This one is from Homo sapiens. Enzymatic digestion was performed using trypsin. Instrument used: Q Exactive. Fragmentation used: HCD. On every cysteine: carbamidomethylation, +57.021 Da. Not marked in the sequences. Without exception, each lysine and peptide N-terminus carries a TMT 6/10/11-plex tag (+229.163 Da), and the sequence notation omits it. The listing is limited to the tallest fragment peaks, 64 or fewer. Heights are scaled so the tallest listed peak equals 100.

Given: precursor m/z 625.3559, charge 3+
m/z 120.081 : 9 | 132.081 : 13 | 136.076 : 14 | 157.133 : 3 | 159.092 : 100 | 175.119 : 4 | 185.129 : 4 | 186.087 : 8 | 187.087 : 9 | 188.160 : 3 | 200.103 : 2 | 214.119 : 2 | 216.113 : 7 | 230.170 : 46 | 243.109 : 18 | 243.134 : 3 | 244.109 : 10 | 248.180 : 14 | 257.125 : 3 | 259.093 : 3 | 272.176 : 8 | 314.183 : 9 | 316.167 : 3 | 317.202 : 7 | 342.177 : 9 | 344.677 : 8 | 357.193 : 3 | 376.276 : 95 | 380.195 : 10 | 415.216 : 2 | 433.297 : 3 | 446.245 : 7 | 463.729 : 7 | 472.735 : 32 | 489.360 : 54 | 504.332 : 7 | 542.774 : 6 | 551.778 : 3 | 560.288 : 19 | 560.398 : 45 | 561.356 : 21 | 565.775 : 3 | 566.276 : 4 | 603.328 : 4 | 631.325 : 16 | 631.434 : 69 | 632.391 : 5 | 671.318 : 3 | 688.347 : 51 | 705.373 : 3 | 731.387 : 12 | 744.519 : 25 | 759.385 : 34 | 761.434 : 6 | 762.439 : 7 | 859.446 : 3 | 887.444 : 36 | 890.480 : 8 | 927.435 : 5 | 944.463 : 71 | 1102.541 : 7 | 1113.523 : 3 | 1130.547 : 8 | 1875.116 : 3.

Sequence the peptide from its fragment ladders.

Precursor record: m/z 625.3559 | charge 3+ | neutral mass 1873.046 Da.

From a start of water plus a proton (19.018), the y ions read from the C-terminal end:
y1 376.276: +357.258 = K(+229.16)
y2 489.360: +113.084 = L/I
y3 560.398: +71.038 = A
y4 631.434: +71.036 = A
y5 744.519: +113.085 = L/I
From the last y ion up to MH+: 1129.53 = a stretch of undetermined residues

b ladder (N-terminus first), start = proton (1.007):
b1 317.202: +316.195 = S with the terminal +229.16
b2 446.245: +129.043 = E
b3 560.288: +114.043 = N
b4 631.325: +71.037 = A
b5 688.347: +57.022 = G
b6 759.385: +71.038 = A
b7 887.444: +128.059 = Q
b8 944.463: +57.019 = G
b9 1130.547: +186.084 = W

The matched peptide reads SENAGAQGWLAALK and has a calculated mass of 1873.046 Da. The ladders do not distinguish L from I.

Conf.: 0.99
Interpreted peaks:
376.276,y1
489.360,y2
560.398,y3
631.434,y4
744.519,y5
317.202,b1
446.245,b2
560.288,b3
631.325,b4
688.347,b5
759.385,b6
887.444,b7
944.463,b8
1130.547,b9
671.318,b5-17
927.435,b8-17
1113.523,b9-17
603.328,a4
731.387,a6
859.446,a7
157.133,internal LA-28
185.129,internal LA
186.087,internal NA
200.103,internal AQ
216.113,internal GW-28
243.109,internal NAG
244.109,internal GW
257.125,internal GAQ
357.193,internal GWL
159.092,imm(W)
230.170,tag ion